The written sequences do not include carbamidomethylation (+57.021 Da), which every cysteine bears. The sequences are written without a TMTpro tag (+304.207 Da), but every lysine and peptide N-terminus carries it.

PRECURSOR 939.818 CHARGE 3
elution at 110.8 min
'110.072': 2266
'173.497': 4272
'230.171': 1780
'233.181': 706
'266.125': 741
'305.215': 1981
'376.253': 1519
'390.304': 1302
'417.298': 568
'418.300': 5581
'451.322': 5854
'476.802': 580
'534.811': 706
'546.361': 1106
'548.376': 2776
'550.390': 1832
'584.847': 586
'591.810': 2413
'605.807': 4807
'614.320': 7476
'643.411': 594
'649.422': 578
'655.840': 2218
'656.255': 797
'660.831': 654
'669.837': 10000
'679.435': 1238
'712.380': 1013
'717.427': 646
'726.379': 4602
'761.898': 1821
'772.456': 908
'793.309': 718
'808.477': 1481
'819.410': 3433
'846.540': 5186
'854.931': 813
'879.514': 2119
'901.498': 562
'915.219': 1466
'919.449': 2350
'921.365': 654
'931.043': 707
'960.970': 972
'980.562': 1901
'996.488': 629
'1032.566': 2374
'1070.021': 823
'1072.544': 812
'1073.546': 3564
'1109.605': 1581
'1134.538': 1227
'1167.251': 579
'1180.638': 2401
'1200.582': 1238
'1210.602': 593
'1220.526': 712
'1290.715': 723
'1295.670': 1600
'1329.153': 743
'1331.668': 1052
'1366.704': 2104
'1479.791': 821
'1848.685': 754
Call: LPQEEGDHQIADAETAEEVK
Probability: 0.99
Modifications: only the fixed ones
Molecular formula: C108[13C]14H195N27[15N]4O44
Intensity explained: 62%
Bond coverage: 17 of 19
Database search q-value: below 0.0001
Protein's organism: Mus musculus
Neutral mass: 2816.432 Da
Assigned peaks: imm H = 110.072, int. HQ = 266.125, tag ion = 305.215, a1 = 390.304, b1 = 418.300, y1 = 451.322, y2 = 550.390, b8^2 = 605.807, b3 = 643.411, int. PQEEGD = 656.255, b9-18^2 = 660.831, b9^2 = 669.837, y3 = 679.435, b10^2 = 726.379, b11^2 = 761.898, b4 = 772.456, y4 = 808.477, b12^2 = 819.410, b13^2 = 854.931, y5 = 879.514, b5 = 901.498, b14^2 = 919.449, b15-18^2 = 960.970, y6 = 980.562, b16-18^2 = 996.488, b17^2 = 1070.021, b7 = 1073.546, y7 = 1109.605, b18^2 = 1134.538, y8 = 1180.638, y19^2 = 1200.582, b8 = 1210.602, y9 = 1295.670, y10 = 1366.704, y11 = 1479.791

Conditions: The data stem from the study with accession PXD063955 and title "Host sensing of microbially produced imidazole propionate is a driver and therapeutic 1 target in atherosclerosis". The sample analysed here came from Mus musculus. Enzymatic digestion was performed using trypsin. These are HCD spectra acquired on Orbitrap Fusion.